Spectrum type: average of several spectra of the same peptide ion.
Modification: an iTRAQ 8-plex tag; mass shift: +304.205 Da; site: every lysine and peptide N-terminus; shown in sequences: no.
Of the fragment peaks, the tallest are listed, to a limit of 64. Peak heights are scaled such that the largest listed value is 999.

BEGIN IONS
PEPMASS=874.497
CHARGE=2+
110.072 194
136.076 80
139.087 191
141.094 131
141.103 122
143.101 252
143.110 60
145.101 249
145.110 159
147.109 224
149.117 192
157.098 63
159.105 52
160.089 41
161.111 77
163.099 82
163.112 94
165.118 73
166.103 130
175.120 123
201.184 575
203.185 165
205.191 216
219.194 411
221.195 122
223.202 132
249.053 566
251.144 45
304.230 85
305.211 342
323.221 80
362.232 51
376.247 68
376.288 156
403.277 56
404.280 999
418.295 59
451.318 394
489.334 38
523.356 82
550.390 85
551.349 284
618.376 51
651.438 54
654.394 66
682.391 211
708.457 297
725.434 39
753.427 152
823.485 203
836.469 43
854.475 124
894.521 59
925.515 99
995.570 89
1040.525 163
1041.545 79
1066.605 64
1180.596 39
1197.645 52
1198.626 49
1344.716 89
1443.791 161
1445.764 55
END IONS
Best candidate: VFMATAN(deam)GTVK
Estimated probability: 99%
Competing matches: nothing close
Modifications: deamidation on N7
Theoretical neutral mass: 1746.9800 Da
Bond coverage: 10 of 10
Stretches of unproven order: none
Marked peaks: 305.211 whole tag, 376.288 a1, 404.280 b1, 451.318 y1, 523.356 a2, 550.390 y2, 551.349 b2, 651.438 y3, 654.394 a3, 682.391 b3, 708.457 y4, 725.434 a4, 753.427 b4, 823.485 y5, 836.469 b5-H2O, 854.475 b5, 894.521 y6, 925.515 b6, 995.570 y7, 1066.605 y8, 1180.596 b9-H2O, 1197.645 y9, 1344.716 y10

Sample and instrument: The sample derives from Escherichia coli. Fragmentation: HCD.